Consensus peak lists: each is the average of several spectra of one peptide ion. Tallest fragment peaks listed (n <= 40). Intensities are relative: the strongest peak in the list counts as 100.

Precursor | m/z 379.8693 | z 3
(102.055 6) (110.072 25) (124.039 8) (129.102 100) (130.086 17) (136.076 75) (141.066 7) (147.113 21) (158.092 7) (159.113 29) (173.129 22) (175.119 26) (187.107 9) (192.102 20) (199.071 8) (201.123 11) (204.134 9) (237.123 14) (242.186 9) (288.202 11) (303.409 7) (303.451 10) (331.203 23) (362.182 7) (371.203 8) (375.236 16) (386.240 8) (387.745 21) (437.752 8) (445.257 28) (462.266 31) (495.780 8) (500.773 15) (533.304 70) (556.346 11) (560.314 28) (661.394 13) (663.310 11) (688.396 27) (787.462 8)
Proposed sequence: M(ox)TDLKASSLR
Confidence: very strong, 99%
Chemical formula: C46H84N14O17S; Matched intensity: 32%; Bond coverage: 9 of 9; Residues the ladder does not order: none
Peak labels:
- 175.119: y1 +R
- 288.202: y2 +L
- 375.236: y3 +S
- 462.266: y4 +S
- 533.304: y5 +A
- 661.394: y6 +K
- 331.203: y6 2+
- 387.745: y7 2+ +L
- 445.257: y8 2+ +D
- 495.780: y9 2+ +T
- 158.092: y1-NH3

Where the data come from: Sample source (organism): Escherichia coli. Fragmentation | HCD.